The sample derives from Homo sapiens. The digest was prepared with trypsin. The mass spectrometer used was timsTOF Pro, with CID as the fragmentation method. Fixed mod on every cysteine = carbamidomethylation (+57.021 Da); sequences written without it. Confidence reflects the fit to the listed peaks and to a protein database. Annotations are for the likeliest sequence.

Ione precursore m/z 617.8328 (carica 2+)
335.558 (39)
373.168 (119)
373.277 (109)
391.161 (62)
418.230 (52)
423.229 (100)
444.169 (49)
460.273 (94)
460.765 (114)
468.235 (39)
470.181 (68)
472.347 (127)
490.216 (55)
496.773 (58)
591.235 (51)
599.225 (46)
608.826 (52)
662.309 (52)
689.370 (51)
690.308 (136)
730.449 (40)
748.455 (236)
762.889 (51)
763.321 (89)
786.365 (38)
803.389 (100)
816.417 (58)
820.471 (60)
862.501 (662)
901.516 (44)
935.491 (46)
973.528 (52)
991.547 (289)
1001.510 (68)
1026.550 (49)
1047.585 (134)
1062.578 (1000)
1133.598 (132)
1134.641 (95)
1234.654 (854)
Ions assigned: 373.28 (y3); 472.35 (y4); 748.46 (y6); 862.50 (y7); 991.55 (y8); 1062.58 (y9); 1133.60 (y10); 373.17 (b4); 763.32 (b7); 730.45 (y6-H2O); 973.53 (y8-H2O); 470.18 (b5-NH3); 599.23 (b6-NH3); 608.83 (precursor-H2O^2+); 1234.65 (precursor); 391.16 (internal-NEF); 444.17 (internal-AENE)
Candidates: {"TAAENEFVLLK": "99%"}
Calculated monoisotopic mass: 1233.6605 Da
Precursor mass error: -7.7 ppm
Matched intensity: 72%
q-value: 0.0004
Protein's organism: Homo sapiens
Precursor neutral mass: 1233.651 Da